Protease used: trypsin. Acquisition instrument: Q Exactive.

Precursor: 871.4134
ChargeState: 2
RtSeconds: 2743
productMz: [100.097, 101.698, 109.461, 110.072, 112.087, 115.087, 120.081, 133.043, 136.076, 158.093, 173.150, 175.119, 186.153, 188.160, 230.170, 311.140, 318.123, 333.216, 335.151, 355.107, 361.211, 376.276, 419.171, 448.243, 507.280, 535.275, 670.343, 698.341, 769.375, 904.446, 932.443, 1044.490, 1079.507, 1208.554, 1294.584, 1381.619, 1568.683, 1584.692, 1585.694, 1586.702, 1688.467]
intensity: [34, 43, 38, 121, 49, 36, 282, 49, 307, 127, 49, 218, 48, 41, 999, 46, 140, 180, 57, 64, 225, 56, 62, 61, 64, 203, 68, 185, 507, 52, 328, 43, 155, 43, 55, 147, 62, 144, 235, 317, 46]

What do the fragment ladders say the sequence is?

Precursor record: m/z 871.4134 | charge 2+ | neutral mass 1740.812 Da.

We read the y series from the C-terminus, starting from water plus a proton (19.018):
y1 175.119: +156.101 = R
y2 335.151: +160.032 = C(+57.02)
y 1044.490: +709.339 = unidentified residues
y 1294.584: +250.094 = a gap consistent with S + Y
y 1381.619: +87.035 = S
Gap from the last y ion to MH+: 360.20 = M with the terminal +229.16

Series: b; read from: N-terminus; start: a proton (1.007):
b1 361.211: +360.204 = M with the terminal +229.16
b2 448.243: +87.032 = S
b3 535.275: +87.032 = S
b4 698.341: +163.066 = Y
b5 769.375: +71.034 = A
b6 932.443: +163.068 = Y
b7 1079.507: +147.064 = F

Given the precursor mass, the b ion at 1079.507 and the y ion at 335.151 break bonds that are 328.17 apart: unidentified residues

These singly charged ions give only part of the sequence: [+229.1629]-MSSYAYF(328.17 Da)C[+57.0215]R.

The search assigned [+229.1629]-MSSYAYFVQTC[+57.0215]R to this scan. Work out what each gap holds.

VQT accounts for the 328.17 gap (calc. 328.175).
Calculated mass 1740.817 Da; observed 1740.812 Da.

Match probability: 0.99
Fragment ions: Imm-R-NH3 = 112.087, Imm-F = 120.081, Imm-C(cam) = 133.043, Imm-Y = 136.076, y1-NH3 = 158.093, y1 = 175.119, tag ion = 230.170, internal YF = 311.140, y2-NH3 = 318.123, a1 = 333.216, y2 = 335.151, b1 = 361.211, y3-NH3 = 419.171, b2 = 448.243, a3 = 507.280, b3 = 535.275, a4 = 670.343, b4 = 698.341, b5 = 769.375, a6 = 904.446, b6 = 932.443, y8 = 1044.490, b7 = 1079.507, y10 = 1294.584, y11 = 1381.619